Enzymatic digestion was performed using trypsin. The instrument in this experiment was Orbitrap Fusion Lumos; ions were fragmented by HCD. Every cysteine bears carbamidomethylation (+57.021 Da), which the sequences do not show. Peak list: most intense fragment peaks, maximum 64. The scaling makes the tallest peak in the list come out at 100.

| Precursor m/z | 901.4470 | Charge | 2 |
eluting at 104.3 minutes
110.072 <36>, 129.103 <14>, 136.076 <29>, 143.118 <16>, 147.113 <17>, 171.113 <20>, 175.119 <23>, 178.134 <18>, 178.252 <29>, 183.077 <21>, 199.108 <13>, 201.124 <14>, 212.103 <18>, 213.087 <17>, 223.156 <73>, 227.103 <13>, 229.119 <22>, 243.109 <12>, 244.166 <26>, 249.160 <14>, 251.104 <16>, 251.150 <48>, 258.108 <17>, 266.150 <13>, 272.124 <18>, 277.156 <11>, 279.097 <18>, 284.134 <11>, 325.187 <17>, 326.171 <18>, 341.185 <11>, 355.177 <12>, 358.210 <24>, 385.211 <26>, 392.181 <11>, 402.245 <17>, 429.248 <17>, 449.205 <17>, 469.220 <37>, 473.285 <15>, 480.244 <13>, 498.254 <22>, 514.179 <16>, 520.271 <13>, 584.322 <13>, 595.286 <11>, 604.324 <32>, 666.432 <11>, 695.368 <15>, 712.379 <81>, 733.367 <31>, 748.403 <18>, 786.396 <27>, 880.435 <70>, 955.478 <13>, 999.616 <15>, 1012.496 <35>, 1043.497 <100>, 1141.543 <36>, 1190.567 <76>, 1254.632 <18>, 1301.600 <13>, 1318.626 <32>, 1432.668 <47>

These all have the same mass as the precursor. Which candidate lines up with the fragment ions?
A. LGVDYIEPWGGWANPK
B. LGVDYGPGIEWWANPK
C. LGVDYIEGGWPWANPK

C
Matched b and y ions per candidate: 9 for A, 7 for B and 11 for C.

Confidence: 0.99
Interpreted peaks: 129.103 is y1-H2O, 136.076 is imm Y, 143.118 is a2, 147.113 is y1, 171.113 is b2, 244.166 is y2, 272.124 is int GVD, 341.185 is y3-NH3, 355.177 is int PWA, 358.210 is y3, 385.211 is b4, 392.181 is int DYI, 429.248 is y4, 469.220 is int PWAN, 712.379 is y6, 955.478 is y8, 1012.496 is y9, 1141.543 is y10, 1254.632 is y11
Probable co-eluting peptide: EAGLNQFYFEMANIR, 2+, precursor 901.93. Ions: 175.119 is y1, 258.108 is b3, 402.245 is y3, 473.285 is y4, 604.324 is y5, 733.367 is y6, 880.435 is y7, 1043.497 is y8, 1190.567 is y9, 1318.626 is y10, 1432.668 is y11